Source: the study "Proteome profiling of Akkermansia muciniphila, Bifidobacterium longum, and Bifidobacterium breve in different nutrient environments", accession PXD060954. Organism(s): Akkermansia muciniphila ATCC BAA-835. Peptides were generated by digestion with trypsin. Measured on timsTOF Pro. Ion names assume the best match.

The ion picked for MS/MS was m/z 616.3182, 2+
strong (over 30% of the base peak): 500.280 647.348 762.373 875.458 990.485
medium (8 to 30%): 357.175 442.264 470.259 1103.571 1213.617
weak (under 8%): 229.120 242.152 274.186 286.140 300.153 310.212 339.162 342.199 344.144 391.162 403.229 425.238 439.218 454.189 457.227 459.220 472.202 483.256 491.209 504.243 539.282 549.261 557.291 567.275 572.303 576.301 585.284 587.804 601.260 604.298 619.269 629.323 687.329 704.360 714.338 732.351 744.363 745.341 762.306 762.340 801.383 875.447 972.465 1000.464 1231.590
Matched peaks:
y2 +VR 274.186
y3 +E 403.229
y4 +P 500.280
y5 +F 647.348
y6 +D 762.373
y7 +L 875.458
y8 +D 990.485
y9 +L 1103.571
y10 2+ +A 587.804
b3 +GAL 242.152
b4 +D 357.175
b5 +L 470.259
b6 +D 585.284
b7 +F 732.351
y4-NH3 483.256
y6-H2O 744.363
y6-NH3 745.341
y8-H2O 972.465
b4-H2O 339.162
b6-H2O 567.275
b7-H2O 714.338
a5 442.264
a6 557.291
a7 704.360
internal-LD 229.120
internal-ALD 300.153
internal-LDL 342.199
internal-DLD 344.144
internal-LDLD 457.227
internal-DLDF 491.209
Plausible peptides:
1. GALDLDFPEVR	99%
Modified residues: none
Molecular formula: C55H86N14O18
Share of listed intensity explained: 88%
Bonds covered: 9 of 10
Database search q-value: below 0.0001
Taxon: Akkermansia muciniphila
Measured neutral mass: 1230.622 Da